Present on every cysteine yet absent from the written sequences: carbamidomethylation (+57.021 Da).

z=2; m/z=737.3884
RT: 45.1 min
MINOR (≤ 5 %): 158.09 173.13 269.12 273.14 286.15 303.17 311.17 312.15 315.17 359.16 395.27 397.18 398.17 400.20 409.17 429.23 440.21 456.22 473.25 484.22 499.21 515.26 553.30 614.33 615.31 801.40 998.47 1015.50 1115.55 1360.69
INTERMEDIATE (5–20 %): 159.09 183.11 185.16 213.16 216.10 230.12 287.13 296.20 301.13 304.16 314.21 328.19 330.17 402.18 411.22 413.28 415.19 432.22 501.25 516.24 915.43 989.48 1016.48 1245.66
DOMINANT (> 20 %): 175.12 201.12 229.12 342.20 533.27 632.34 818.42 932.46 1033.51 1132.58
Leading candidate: LDLVTNWVTQER
How sure: confident, 99%
Close rivals: -
Mods: none
Theoretical neutral mass: 1472.7623 Da
Bond coverage: 11 of 11
Residues whose order the peaks leave open: none
Peak identities: 1033.51 [y8], 229.12 [b2], 632.34 [y5], 533.27 [y4], 342.20 [b3], 818.42 [y6], 932.46 [y7], 175.12 [y1], 201.12 [a2], 1132.58 [y9], 185.16 [int. LV-CO], 402.18 [int. TNW], 516.24 [y4-NH3], 1016.48 [y8-NH3], 432.22 [y3], 314.21 [a3], 216.10 [int. TN], 304.16 [y2], 230.12 [int. TQ], 159.09 [immonium W], 213.16 [int. LV], 915.43 [y7-NH3], 501.25 [int. VTNW], 415.19 [y3-NH3], 287.13 [y2-NH3], 301.13 [int. NW], 328.19 [int. DLV], 1245.66 [y10], 400.20 [int. NWV], 1360.69 [y11], 1115.55 [y9-NH3], 1015.50 [y8-H2O], 615.31 [y5-NH3], 158.09 [y1-NH3], 273.14 [int. NW-CO], 801.40 [y6-NH3], 614.33 [y5-H2O], 359.16 [int. TQE], 286.15 [y2-H2O], 315.17 [int. VTN], 515.26 [y4-H2O], 429.23 [int. DLVT]

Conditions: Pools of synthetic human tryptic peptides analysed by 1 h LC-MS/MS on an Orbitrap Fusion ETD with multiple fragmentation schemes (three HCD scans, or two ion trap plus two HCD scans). Sample details: run type: standard. Fragmentation used: HCD. Sample: chemically synthesised peptides.